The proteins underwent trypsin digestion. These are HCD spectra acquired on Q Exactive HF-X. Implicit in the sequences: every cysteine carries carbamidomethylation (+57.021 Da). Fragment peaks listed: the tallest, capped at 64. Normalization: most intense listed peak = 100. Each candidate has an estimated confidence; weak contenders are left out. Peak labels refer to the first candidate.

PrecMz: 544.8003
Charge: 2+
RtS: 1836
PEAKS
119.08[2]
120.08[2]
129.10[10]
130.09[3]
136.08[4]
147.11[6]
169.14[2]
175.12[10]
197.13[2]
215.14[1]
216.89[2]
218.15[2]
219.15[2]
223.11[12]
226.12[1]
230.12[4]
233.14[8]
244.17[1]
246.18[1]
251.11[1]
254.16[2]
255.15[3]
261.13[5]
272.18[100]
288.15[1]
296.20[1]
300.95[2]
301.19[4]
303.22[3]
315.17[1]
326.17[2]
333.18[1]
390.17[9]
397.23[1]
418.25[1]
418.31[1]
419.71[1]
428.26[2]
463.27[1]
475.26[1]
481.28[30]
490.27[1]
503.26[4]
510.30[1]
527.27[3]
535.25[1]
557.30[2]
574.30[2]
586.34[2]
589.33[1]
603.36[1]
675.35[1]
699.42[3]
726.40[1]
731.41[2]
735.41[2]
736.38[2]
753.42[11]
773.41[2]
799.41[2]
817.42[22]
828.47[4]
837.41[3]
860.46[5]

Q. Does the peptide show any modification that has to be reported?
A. Yes (oxidation on M1).

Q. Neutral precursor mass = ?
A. The m/z less the proton mass (1.00728), all multiplied by 2, is 1087.586 Da.

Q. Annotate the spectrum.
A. 272.18: y2; 817.42: b7; 753.42: b7-CH4SO; 175.12: y1; 390.17: b3; 233.14: a2; 261.13: b2; 828.47: y7; 503.26: b4; 255.15: y2-NH3; 699.42: y6; 574.30: b5; 326.17: b3-CH4SO; 586.34: y5; 197.13: b2-CH4SO; 428.26: internal IAKD; 799.41: b7-H2O; 254.16: y2-H2O; 315.17: internal AKD; 475.26: a4; 510.30: b5-CH4SO

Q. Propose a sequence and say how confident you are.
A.
1. M[Oxidation]IEIAKDPR | 0.99

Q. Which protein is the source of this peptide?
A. PTS system mannose-specific EIIAB component (RAK27_14615, A0AAW9JTM5, Carnobacterium maltaromaticum), residues 228 to 236.

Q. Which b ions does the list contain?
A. b2, b3, b4, b5 and b7.